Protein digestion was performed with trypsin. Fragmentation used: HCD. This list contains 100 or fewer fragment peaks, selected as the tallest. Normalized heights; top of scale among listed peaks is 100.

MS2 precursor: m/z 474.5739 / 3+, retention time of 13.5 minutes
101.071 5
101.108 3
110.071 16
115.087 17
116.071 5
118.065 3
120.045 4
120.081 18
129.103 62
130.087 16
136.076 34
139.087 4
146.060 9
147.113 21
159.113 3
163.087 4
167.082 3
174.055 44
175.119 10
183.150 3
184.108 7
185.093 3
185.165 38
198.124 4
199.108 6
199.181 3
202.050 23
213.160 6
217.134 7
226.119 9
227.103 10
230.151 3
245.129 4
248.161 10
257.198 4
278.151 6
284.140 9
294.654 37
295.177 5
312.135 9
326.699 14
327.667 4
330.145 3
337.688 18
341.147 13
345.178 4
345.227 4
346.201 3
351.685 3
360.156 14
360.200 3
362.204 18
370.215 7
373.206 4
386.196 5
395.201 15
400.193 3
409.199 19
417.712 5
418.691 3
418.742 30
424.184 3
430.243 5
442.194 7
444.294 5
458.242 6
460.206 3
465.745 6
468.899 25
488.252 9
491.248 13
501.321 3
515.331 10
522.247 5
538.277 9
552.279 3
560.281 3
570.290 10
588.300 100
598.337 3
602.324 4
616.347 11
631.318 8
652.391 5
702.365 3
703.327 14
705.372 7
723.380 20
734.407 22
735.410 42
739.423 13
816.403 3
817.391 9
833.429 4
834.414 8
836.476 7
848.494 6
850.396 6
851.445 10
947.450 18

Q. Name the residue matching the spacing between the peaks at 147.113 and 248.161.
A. The peaks are 101.048 apart, matching threonine (T) with residue mass 101.048.

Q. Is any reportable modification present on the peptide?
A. Yes, the peptide has dioxidation on W1.

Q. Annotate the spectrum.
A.
* 147.113 = y1 +K
* 248.161 = y2 +T
* 362.204 = y3 +N
* 491.248 = y4 +E
* 588.300 = y5 +P
* 294.654 = y5^2+
* 703.327 = y6 +D
* 850.396 = y7 +F
* 947.450 = y8 +P
* 538.277 = y9^2+ +K
* 602.324 = y10^2+ +K
* 360.200 = b5^2+
* 834.414 = b6 +D
* 417.712 = b6^2+
* 129.103 = y1-H2O
* 130.087 = y1-NH3
* 230.151 = y2-H2O
* 116.071 = y2-NH3^2+
* 345.178 = y3-NH3
* 570.290 = y5-H2O
* 330.145 = b2-NH3
* 458.242 = b3-NH3
* 278.151 = b4-NH3^2+
* 702.365 = b5-NH3
* 351.685 = b5-NH3^2+
* 816.403 = b6-H2O
* 817.391 = b6-NH3
* 409.199 = b6-NH3^2+
* 522.247 = b8-NH3^2+
* 468.899 = prec-NH3^3+
* 341.147 = int. PEN
* 360.156 = int. PFD
* 442.194 = int. PENT
* 488.252 = int. KPFD
* 501.321 = int. KKPF
* 101.108 = imm(K)
* 120.081 = imm(F)

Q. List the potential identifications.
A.
1. W(+31.99)KKPFDPENTK - 0.90

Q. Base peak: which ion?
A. The peak at m/z 588.300 belongs to y5, i.e. the last 5 residues (PENTK), charge 1+.

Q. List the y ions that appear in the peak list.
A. y1, y2, y3, y4, y5, y6, y7, y8, y9 and y10.

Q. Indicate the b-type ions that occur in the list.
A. b5 and b6.